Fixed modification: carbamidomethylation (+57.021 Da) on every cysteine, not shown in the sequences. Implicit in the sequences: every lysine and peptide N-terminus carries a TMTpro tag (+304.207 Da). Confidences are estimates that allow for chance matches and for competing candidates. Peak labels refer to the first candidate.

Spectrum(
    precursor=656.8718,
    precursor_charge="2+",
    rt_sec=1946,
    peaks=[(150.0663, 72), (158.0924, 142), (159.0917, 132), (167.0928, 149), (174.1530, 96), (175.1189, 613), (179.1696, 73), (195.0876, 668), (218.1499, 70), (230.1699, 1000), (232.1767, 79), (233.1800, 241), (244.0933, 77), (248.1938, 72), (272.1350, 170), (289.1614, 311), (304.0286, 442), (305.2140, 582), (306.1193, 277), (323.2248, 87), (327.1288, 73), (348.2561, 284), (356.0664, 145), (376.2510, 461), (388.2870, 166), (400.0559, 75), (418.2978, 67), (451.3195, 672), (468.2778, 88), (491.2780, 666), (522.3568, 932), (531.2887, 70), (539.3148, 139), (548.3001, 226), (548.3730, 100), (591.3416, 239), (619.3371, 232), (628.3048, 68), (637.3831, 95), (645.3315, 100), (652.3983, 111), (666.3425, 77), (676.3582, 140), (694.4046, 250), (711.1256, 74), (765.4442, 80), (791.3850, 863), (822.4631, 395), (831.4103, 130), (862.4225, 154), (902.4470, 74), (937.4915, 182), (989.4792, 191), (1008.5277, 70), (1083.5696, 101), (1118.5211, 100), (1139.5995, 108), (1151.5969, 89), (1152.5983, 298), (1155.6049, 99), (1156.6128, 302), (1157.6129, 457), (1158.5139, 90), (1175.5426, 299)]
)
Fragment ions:
451.32: y1
522.36: y2
637.38: y3
694.40: y4
765.44: y5
822.46: y6
937.49: y7
376.25: b1
491.28: b2
548.30: b3
619.34: b4
676.36: b5
791.39: b6
862.42: b7
348.26: a1
591.34: a4
244.09: int. DGA
305.21: cleaved tag
Match: ADGAGDAK (prob. 0.99)
PTMs: only the fixed ones
Elemental formula: C43[13C]14H95N11[15N]4O19
Calculated mass: 1311.7280 Da
Bond coverage: 7 of 7
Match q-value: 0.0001
Observed mass: 1311.729 Da
Stretches of unproven order: none

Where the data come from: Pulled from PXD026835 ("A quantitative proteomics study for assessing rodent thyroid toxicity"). Sample source (organism): Rattus norvegicus. Sample conditions: strain: Wistar (RjHan:WI), male; material: liver; fraction: 2. Proteins were proteolysed with trypsin. Acquired on Q Exactive HF with HCD.